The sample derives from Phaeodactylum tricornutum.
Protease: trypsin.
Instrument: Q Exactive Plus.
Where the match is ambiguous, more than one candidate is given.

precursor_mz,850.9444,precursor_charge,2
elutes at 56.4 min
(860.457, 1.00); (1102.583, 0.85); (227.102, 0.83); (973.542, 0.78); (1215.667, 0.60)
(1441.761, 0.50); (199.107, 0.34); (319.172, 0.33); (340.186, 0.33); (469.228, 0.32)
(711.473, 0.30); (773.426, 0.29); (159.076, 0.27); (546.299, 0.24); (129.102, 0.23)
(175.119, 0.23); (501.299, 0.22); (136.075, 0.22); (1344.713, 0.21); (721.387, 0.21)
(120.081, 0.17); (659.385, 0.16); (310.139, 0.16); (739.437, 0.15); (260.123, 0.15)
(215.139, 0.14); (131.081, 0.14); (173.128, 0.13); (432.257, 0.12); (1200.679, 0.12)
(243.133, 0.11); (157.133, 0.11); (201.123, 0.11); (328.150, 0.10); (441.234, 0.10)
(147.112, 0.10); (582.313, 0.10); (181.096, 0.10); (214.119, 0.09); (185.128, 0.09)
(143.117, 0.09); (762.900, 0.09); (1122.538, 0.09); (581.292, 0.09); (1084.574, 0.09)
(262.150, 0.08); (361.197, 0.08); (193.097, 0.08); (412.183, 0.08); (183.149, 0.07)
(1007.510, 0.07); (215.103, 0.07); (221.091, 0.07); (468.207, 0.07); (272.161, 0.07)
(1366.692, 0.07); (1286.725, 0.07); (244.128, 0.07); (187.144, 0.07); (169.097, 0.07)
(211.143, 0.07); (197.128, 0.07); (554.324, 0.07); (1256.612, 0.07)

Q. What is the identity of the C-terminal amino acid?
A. It is arginine (R).

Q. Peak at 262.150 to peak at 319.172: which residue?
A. The residue mass of glycine (G) is 57.021, which matches the gap of 57.022.

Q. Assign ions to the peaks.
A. 175.119 is y1 +R | 262.150 is y2 +S | 319.172 is y3 +G | 432.257 is y4 +I | 546.299 is y5 +N | 659.385 is y6 +L | 773.426 is y7 +N | 860.457 is y8 +S | 973.542 is y9 +L | 1102.583 is y10 +E | 1215.667 is y11 +L | 1344.713 is y12 +E | 1441.761 is y13 +P | 721.387 is y13 2+ | 159.076 is b2 +SA | 260.123 is b3 +T | 1084.574 is y10-H2O | 762.900 is y14-H2O 2+ | 468.207 is b5-H2O | 581.292 is b6-H2O | 131.081 is a2 | 173.128 is LS-CO internal | 181.096 is TP-H2O internal | 199.107 is TP internal | 201.123 is LS internal | 215.139 is EL-CO internal | 227.102 is PE internal | 243.133 is EL internal | 310.139 is TPE-H2O internal | 328.150 is TPE internal | 340.186 is PEL internal | 441.234 is TPEL internal | 469.228 is PELE internal | 582.313 is PELEL internal

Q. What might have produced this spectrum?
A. SATPELELSNLNIGSR, near certain